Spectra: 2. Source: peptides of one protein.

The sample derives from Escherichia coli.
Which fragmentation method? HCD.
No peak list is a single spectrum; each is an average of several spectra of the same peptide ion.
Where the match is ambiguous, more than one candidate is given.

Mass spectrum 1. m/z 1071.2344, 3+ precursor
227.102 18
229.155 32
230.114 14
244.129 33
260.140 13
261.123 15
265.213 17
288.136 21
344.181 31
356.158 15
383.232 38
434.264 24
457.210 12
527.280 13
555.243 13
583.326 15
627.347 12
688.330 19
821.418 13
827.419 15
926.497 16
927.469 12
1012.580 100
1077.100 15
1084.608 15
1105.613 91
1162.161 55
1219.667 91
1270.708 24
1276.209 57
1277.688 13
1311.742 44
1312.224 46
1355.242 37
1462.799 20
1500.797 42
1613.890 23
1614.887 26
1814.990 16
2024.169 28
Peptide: WTSQSALDLGEPLSLITESVFARYISSLK (prob. 0.99)
Annotated peaks:
1012.580	y18²⁺
1219.667	y22²⁺
1105.613	y20²⁺
1276.209	y23²⁺
1162.161	y21²⁺
1312.224	y24²⁺ isotope
1311.742	y24²⁺
1500.797	y13
1355.242	y25²⁺
344.181	internal ITE
2024.169	y18
1614.887	y14 isotope
434.264	y4
1270.708	y11
1613.890	y14
288.136	b2
1462.799	y27²⁺
227.102	internal EP
1084.608	y9
1077.100	y19²⁺
260.140	a2
627.347	y11-NH3²⁺

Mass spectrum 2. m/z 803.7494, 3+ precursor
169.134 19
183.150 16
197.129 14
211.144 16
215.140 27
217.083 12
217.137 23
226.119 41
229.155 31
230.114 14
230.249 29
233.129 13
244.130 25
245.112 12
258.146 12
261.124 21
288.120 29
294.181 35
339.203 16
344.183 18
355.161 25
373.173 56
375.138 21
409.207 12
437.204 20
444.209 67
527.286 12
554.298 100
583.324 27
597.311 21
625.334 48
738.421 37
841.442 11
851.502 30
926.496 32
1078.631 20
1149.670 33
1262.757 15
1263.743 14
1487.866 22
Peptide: ITDAYAE[Carboxy]NPQIANLLLAPYFK (prob. 0.99)
Annotated peaks:
554.298	y4
625.334	y5
738.421	y6
294.181	y2
1149.670	y10
851.502	y7
288.120	internal TDA
215.140	b2
1487.866	y13
1078.631	y9
339.203	internal PQI
1262.757	y11
197.129	b2-H2O
1263.743	y11 isotope

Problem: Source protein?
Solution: 6-phosphogluconate dehydrogenase, decarboxylating (gnd, P00350).

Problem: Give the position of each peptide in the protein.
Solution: WTSQSALDLGEPLSLITESVFARYISSLK (265-293), ITDAYAENPQIANLLLAPYFK (374-394).

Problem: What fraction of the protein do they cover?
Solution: 50 of 468 residues (11%).